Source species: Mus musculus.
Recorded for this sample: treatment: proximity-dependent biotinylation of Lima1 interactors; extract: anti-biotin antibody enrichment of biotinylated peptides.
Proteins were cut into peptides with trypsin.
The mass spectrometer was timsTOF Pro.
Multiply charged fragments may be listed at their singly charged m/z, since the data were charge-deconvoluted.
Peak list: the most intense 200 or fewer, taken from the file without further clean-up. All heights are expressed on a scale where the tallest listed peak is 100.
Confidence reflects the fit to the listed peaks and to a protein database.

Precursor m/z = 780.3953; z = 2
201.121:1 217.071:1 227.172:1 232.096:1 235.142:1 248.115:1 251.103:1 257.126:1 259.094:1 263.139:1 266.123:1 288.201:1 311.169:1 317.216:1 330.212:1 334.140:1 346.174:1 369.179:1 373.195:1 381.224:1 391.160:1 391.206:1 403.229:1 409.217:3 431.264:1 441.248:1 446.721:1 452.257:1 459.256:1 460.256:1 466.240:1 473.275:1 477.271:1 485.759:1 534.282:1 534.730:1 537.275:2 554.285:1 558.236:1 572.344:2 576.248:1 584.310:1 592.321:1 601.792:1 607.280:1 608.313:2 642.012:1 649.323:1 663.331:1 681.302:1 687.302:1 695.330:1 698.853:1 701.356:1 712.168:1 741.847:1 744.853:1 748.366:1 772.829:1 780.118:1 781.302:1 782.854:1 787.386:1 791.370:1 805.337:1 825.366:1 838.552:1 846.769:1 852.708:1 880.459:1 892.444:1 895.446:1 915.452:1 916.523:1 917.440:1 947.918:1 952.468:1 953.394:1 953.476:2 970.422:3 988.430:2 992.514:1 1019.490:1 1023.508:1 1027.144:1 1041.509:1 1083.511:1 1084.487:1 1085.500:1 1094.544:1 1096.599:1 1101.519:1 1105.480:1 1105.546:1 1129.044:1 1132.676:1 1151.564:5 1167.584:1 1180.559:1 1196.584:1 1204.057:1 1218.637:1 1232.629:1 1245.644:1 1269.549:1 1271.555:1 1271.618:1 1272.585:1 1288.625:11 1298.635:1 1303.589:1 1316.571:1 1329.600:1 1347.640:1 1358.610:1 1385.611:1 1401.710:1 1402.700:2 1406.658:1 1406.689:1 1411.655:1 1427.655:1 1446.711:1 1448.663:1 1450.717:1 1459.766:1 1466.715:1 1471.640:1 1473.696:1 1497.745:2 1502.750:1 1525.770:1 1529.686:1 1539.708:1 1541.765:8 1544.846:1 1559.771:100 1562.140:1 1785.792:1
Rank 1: GTIHGAAGTVYEDLR
Est. probability: 0.99
Formula: C67H106N20O23 | Mass error: +1.3 ppm | Backbone bonds with an ion: 11 of 14 | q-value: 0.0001 | Protein match: Ubiquitin-conjugating enzyme E2 C (Ube2c, Q9D1C1) | Position in protein: 64-78 | Species: Mus musculus | Order not fixed by the main ion series: T9-V10, Y11-E12, L14-R15
Annotation: 288.201 is y2, 381.224 is a4, 391.206 is b4-H2O, 403.229 is y3, 409.217 is b4, 466.240 is b5, 537.275 is b6, 608.313 is b7, 695.330 is y5, 701.356 is y13^2+, 748.366 is b9-H2O, 895.446 is y7, 952.468 is y8, 1023.508 is y9, 1094.544 is y10, 1151.564 is y11, 1272.585 is b13, 1288.625 is y12, 1401.710 is y13, 1502.750 is y14, 1559.771 is p